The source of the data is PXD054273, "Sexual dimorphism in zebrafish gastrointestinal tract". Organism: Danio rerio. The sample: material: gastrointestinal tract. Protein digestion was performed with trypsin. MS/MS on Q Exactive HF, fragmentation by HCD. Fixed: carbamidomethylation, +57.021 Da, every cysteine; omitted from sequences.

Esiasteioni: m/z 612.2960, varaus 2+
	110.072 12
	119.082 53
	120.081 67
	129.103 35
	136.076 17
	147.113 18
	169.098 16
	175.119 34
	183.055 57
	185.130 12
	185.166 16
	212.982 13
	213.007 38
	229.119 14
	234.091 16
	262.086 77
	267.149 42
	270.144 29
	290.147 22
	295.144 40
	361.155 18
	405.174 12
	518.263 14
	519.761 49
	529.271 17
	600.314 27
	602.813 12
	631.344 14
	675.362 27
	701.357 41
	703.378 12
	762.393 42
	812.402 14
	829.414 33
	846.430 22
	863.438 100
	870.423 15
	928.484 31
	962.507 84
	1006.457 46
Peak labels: y1 (175.119), y6 (675.362), y7 (762.393), y8 (863.438), y9 (962.507), b2 (262.086), b3 (361.155), a2 (234.091)
First choice: TCVTSGWGVTR
Est. probability: 99%
Monoisotopic mass: 1222.5765 Da
Mass error: +0.8 ppm
Share of listed intensity explained: 32%
Precursor neutral mass: 1222.577 Da